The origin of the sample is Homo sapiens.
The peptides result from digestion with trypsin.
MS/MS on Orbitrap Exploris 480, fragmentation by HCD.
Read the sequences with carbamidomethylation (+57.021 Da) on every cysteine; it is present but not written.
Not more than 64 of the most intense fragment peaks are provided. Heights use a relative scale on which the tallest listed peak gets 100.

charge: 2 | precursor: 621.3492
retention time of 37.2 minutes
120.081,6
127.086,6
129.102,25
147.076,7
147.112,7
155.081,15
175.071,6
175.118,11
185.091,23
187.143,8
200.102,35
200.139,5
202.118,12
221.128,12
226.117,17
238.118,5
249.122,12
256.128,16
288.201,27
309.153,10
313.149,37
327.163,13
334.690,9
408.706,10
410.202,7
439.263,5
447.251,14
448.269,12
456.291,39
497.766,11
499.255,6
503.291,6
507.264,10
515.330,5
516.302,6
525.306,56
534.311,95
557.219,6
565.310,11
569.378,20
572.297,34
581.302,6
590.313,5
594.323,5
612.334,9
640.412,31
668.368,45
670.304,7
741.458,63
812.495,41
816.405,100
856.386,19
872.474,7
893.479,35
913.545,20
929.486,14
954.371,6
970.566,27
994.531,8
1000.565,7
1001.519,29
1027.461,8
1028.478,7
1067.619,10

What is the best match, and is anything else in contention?
SSPGTATALPALR - highly likely, 90%

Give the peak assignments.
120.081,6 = ?
127.086,6 = int(PG-28)
129.102,25 = ?
147.076,7 = a2
147.112,7 = ?
155.081,15 = int(PG)
175.071,6 = b2
175.118,11 = y1
185.091,23 = int(SP)
187.143,8 = ?
200.102,35 = ?
200.139,5 = ?
202.118,12 = ?
221.128,12 = ?
226.117,17 = ?
238.118,5 = int(PGT-18)
249.122,12 = ?
256.128,16 = int(PGT)
288.201,27 = y2
309.153,10 = ?
313.149,37 = ?
327.163,13 = int(PGTA)
334.690,9 = ?
408.706,10 = ?
410.202,7 = ?
439.263,5 = y4-17
447.251,14 = ?
448.269,12 = y9-18(2+)
456.291,39 = y4
497.766,11 = ?
499.255,6 = ?
503.291,6 = ?
507.264,10 = ?
515.330,5 = ?
516.302,6 = ?
525.306,56 = y11-18(2+)
534.311,95 = y11(2+)
557.219,6 = ?
565.310,11 = ?
569.378,20 = y5
572.297,34 = ?
581.302,6 = ?
590.313,5 = ?
594.323,5 = ?
612.334,9 = p-18(2+)
640.412,31 = y6
668.368,45 = ?
670.304,7 = ?
741.458,63 = y7
812.495,41 = y8
816.405,100 = ?
856.386,19 = ?
872.474,7 = ?
893.479,35 = ?
913.545,20 = y9
929.486,14 = ?
954.371,6 = ?
970.566,27 = y10
994.531,8 = ?
1000.565,7 = ?
1001.519,29 = ?
1027.461,8 = ?
1028.478,7 = ?
1067.619,10 = y11

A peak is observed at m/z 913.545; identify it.
m/z 913.545 is identified as y9, representing the last 9 residues (TATALPALR), charge 1+.